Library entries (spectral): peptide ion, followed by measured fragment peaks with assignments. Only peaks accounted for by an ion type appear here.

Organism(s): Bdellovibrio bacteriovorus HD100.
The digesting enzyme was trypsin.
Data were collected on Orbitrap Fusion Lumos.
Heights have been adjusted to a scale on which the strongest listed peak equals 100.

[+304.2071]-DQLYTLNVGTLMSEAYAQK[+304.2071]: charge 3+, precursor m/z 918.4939
136.076 -> I=16 (immonium Y)
214.118 -> I=12 (internal-NV)
305.214 -> I=15 (tag ion)
329.181 -> I=26 (internal-TLN)
451.318 -> I=100 (y1)
548.298 -> I=23 (b2)
562.352 -> I=17 (y2-NH3)
579.377 -> I=85 (y2)
650.413 -> I=83 (y3)
661.382 -> I=76 (b3)
813.479 -> I=30 (y4)
824.444 -> I=77 (b4)
884.514 -> I=36 (y5)
907.484 -> I=32 (b5-H2O)
925.493 -> I=49 (b5)
1020.563 -> I=18 (b6-H2O)
1038.575 -> I=47 (b6)
1100.583 -> I=21 (y7)
1101.589 -> I=25 (y7+i)
1152.620 -> I=37 (b7)
1231.624 -> I=17 (y8)
1251.684 -> I=19 (b8)
Estimated probability: 99%